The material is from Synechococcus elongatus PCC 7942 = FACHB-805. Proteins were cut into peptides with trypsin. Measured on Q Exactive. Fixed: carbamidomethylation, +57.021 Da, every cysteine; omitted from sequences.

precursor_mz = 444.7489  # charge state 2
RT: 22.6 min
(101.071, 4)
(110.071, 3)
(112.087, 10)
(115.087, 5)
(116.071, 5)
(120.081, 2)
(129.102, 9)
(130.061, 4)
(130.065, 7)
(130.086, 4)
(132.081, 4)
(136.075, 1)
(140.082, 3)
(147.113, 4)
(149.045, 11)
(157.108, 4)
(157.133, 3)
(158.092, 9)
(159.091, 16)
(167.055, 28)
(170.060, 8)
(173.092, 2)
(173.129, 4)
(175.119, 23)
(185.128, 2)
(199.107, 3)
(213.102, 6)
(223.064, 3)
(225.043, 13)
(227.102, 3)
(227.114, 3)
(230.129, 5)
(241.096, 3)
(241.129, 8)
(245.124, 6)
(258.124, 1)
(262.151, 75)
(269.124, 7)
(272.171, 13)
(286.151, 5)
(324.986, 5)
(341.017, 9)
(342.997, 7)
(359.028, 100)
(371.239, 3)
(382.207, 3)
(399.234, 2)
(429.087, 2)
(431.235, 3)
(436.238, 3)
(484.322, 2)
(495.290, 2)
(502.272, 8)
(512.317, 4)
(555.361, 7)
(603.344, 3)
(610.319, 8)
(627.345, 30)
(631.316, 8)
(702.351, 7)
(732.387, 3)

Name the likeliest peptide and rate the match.
REILDSR - secure

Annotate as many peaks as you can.
112.087 -> Imm-R-NH3; 157.108 -> y1-H2O+; 158.092 -> y1-NH3+; 175.119 -> y1+; 245.124 -> y2-NH3+; 262.151 -> y2+; 269.124 -> b2-NH3+; 286.151 -> b2+; 371.239 -> a3+; 382.207 -> b3-NH3+; 399.234 -> b3+; 436.238 -> precursor-NH3++; 484.322 -> a4+; 495.290 -> b4-NH3+; 512.317 -> b4+; 603.344 -> y5+; 610.319 -> b5-NH3+; 627.345 -> b5+; 732.387 -> y6+

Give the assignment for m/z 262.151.
m/z 262.151 represents y2+, namely the last 2 residues (SR), charge 1+.

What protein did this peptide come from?
Enolase (eno, Q31QJ8), residues 15 to 21.

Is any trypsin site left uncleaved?
The enzyme failed to cut after R1, giving a count of 1.